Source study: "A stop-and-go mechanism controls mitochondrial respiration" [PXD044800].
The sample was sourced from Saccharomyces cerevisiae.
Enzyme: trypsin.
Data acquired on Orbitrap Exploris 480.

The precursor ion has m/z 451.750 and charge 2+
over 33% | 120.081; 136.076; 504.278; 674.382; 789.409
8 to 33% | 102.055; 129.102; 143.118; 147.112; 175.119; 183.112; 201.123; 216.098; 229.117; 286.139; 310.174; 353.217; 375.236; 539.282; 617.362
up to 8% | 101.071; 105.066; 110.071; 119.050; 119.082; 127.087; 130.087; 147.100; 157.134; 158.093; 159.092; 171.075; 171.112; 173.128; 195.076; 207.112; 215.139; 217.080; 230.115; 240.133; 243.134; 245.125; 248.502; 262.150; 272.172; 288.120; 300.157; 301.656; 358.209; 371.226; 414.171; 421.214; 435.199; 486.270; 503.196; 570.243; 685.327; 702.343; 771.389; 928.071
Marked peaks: 102.055 is imm. E, 143.118 is int(GL-CO), 158.093 is y1-NH3, 171.112 is int(GL), 175.119 is y1, 201.123 is a2, 215.139 is int(LE-CO), 229.117 is b2, 243.134 is int(LE), 286.139 is b3, 371.226 is int(GLSL), 486.270 is y4-H2O, 504.278 is y4, 617.362 is y5, 674.382 is y6, 789.409 is y7
Peptide candidates:
1. LDGLSLER, probability 99%
Chemical formula: C38H67N11O14 | Theoretical neutral mass: 901.4869 Da | Explained intensity: 48% | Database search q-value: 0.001 | Organism: Saccharomyces cerevisiae | Observed mass: 901.485 Da | Order not fixed by the main ion series: S5-E7